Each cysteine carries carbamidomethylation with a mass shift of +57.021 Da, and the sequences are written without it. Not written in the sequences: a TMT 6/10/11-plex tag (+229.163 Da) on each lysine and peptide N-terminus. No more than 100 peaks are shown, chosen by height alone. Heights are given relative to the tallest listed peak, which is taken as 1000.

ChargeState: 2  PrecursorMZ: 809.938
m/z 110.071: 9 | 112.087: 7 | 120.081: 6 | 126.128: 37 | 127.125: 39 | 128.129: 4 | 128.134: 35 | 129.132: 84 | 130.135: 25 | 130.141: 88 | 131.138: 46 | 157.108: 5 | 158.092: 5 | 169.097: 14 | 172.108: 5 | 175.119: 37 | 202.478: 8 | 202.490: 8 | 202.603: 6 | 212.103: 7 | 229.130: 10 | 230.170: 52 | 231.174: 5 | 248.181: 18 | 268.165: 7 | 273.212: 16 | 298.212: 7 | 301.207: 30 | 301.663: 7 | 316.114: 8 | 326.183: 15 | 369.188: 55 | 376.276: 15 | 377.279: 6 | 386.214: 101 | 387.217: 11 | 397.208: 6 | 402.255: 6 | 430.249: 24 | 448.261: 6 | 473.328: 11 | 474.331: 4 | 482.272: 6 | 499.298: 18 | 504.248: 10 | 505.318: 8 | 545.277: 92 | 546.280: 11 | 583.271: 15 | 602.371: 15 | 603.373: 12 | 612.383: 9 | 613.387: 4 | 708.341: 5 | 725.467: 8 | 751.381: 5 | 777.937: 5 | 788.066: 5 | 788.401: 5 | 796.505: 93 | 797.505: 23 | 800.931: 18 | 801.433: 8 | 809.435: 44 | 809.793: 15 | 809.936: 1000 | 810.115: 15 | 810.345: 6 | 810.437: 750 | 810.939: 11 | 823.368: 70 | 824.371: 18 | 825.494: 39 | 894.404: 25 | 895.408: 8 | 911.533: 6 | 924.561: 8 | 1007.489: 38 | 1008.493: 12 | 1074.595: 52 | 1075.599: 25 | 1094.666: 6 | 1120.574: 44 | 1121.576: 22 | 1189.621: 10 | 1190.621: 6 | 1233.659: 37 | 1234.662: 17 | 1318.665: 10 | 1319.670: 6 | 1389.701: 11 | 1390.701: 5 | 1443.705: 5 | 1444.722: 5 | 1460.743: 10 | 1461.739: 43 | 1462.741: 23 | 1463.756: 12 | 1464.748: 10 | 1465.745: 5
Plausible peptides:
1) AEDYDALLIPGGR, probability 99%
Mods: only the fixed ones; Elemental formula: C69[13C]4H116N17[15N]O23; Calculated mass: 1617.8565 Da; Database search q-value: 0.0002; Order not fixed by the main ion series: P10-G12
Fragment annotation: y1+ 175.12, y4+ 386.21, y5+ 499.30, y6+ 612.38, y7+ 725.47, y8+ 796.51, y9+ 911.53, y10+ 1074.60, y11+ 1189.62, y12+ 1318.67, b1+ 301.21, b2+ 430.25, b3+ 545.28, b4+ 708.34, b5+ 823.37, b6+ 894.40, b7+ 1007.49, b8+ 1120.57, b9+ 1233.66, y1-H2O+ 157.11, y1-NH3+ 158.09, y4-NH3+ 369.19, y5-NH3+ 482.27, a1+ 273.21, a2+ 402.26, precursor-H2O++ 800.93, precursor++ 809.94, internal-PGG 212.10, internal-IPG 268.17, internal-ALL 298.21, imm R-NH3 112.09, whole tag 230.17, reporter ion 126.13, reporter ion 127.13, reporter ion 128.13, reporter ion 128.13, reporter ion 129.13, reporter ion 130.14, reporter ion 130.14, reporter ion 131.14, whole tag 13C 231.17, y4+ 13C 387.22, b3+ 13C 546.28, y6+ 13C 613.39, y8+ 13C 797.51, precursor-H2O++ 13C 801.43, precursor++ 13C 810.44, precursor++ 13C2 810.94, b5+ 13C 824.37, b6+ 13C 895.41, b7+ 13C 1008.49, y10+ 13C 1075.60, b8+ 13C 1121.58, y11+ 13C 1190.62, b9+ 13C 1234.66, y12+ 13C 1319.67

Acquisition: Sample from Oceanidesulfovibrio marinus. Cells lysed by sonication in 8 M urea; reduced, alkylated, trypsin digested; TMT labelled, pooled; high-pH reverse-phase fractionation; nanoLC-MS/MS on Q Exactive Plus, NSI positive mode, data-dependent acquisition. Peptides were generated by digestion with trypsin. Fragmentation was carried out by HCD, with Q Exactive Plus as the instrument.